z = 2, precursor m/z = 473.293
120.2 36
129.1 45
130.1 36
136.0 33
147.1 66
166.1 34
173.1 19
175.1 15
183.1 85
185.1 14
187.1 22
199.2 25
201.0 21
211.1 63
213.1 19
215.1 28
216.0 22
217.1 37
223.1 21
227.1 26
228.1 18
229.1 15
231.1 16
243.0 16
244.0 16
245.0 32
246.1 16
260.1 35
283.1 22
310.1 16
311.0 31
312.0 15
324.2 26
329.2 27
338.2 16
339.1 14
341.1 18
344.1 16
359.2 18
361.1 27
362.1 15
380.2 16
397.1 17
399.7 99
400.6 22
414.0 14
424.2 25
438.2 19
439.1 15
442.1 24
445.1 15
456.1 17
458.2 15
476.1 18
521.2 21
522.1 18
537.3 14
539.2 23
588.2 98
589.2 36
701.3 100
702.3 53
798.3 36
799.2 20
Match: FPLK(ac)GTLK (prob. 0.99)
Mods: acetylation on K4
Molecular formula: C46H76N10O11
Calculated monoisotopic mass: 944.5695 Da
Precursor neutral mass: 944.571 Da
Residues whose order the peaks leave open: K4-G5
Annotated peaks:
701.3 y6
399.7 y7(2+)
588.2 y5
147.1 y1
702.3 y6 isotope
129.1 y1-H2O
217.1 a2
798.3 y7
589.2 y5 isotope
260.1 y2
245.0 b2
361.1 y3
227.1 b2-H2O
799.2 y7 isotope

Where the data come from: The biological material was derived from Mus musculus. The instrument was Orbitrap Fusion Lumos. Expect fragment mass errors of up to 0.5 m/z.